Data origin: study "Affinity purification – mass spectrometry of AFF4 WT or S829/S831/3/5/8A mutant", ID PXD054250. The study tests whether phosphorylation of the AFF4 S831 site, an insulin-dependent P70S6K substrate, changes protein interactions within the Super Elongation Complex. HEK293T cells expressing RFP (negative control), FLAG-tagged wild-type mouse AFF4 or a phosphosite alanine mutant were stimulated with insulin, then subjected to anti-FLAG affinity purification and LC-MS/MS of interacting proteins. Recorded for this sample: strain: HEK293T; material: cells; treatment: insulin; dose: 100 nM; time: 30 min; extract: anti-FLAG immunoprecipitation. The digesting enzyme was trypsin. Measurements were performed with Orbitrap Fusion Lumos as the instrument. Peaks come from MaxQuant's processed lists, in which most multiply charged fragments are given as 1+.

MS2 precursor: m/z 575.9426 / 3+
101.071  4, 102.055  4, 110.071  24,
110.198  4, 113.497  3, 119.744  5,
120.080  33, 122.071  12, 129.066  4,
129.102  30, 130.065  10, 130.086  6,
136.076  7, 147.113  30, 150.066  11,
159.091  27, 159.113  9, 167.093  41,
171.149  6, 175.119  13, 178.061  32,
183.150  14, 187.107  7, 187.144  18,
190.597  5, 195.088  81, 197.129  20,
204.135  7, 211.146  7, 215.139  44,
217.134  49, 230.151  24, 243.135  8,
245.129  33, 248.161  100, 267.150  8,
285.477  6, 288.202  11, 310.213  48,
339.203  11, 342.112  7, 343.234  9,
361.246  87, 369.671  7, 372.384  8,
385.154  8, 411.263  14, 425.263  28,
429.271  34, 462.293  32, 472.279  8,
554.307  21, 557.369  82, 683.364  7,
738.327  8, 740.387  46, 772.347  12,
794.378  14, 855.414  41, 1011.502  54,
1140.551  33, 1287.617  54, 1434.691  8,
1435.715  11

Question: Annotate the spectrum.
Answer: y1 = 175.12; y2 = 288.20; y3 = 425.26; y4 = 554.31; y5 = 740.39; y6 = 855.41; y8 = 1011.50; y9 = 1140.55; y10 = 1287.62; y11 = 1434.69; b2 = 195.09; b7 = 772.35; a2 = 167.09; imm. E = 102.06; imm. H = 110.07; imm. F = 120.08; imm. W = 159.09

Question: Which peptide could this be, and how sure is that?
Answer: GHPFFEGVDWEHIR
Match confidence: near certain
Competing matches: none

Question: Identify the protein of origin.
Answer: Serine/threonine-protein kinase 38-like (STK38L, Q9Y2H1), residues 379 to 392.

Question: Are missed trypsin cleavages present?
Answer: None were missed.

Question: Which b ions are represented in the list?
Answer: b2 and b7.